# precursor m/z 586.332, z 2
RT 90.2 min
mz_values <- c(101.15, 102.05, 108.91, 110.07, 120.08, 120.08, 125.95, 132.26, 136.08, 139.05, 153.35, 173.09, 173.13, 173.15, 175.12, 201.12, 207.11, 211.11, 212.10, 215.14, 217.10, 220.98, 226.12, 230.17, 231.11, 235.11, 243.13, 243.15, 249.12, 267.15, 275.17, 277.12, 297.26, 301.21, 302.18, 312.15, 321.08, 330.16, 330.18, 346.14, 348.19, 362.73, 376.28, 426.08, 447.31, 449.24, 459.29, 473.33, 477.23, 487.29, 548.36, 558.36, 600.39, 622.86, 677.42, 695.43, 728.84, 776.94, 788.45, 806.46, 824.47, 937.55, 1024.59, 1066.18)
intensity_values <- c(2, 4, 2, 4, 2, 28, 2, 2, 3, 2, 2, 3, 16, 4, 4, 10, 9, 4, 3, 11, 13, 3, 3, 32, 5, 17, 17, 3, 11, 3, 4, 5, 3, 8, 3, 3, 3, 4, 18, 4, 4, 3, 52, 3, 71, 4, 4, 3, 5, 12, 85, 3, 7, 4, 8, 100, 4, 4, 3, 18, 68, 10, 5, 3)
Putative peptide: FSIEFTAK[TMT6plex]
Confidence: very high
Modifications: a TMT 6/10/11-plex tag on K8; Molecular formula: C53[13C]4H87N10[15N]O15; Matched intensity: 82%; Cleavages seen: 7 of 7; Protein match: Cystatin kininogen-type domain-containing protein (KNG1, A0ABI7ZEX4); Order taken from the database: none
Peak annotations:
mz,ion
376.28,y1
447.31,y2
548.36,y3
695.43,y4
824.47,y5
937.55,y6
1024.59,y7
235.11,b2
348.19,b3
477.23,b4
677.42,y4-H2O
806.46,y5-H2O
217.10,b2-H2O
330.18,b3-H2O
207.11,a2
449.24,a4
173.09,int TA
173.13,int SI-CO
201.12,int SI
215.14,int IE-CO
231.11,int FT-H2O
243.13,int IE
249.12,int FT
277.12,int EF
102.05,immonium E
120.08,immonium F
230.17,cleaved tag

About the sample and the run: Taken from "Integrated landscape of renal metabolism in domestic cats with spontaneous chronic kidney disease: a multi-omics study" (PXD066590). Taxonomy: Felis catus. Proteins were cut into peptides with trypsin. The instrument was Orbitrap Fusion Lumos.